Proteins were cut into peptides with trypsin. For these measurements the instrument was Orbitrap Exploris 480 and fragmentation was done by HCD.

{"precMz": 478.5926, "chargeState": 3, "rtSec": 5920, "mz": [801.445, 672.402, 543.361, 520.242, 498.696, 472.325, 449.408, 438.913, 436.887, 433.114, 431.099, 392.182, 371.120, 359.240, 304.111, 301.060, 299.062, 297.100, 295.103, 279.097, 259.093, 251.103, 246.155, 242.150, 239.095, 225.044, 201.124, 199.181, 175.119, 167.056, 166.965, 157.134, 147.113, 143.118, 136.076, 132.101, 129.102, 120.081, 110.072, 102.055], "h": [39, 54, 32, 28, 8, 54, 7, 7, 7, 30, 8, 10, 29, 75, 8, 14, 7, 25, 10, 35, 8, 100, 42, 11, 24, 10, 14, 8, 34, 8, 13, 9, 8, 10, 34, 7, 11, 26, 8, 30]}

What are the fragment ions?
251.103 [a2]; 359.240 [y3]; 472.325 [y4]; 672.402 [y6]; 246.155 [y2]; 801.445 [y7]; 279.097 [b2]; 136.076 [immonium Y]; 175.119 [y1]; 543.361 [y5]; 102.055 [immonium E]; 520.242 [b5]; 242.150 [LAG internal]; 392.182 [b3]; 259.093 [EE internal]

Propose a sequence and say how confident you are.
DYLAGIEEALIAR
Assignment confidence: high, 99%

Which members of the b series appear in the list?
b2, b3 and b5.

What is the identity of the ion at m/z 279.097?
Assignment for m/z 279.097: b2, i.e. the first 2 residues (DY), charge 1+.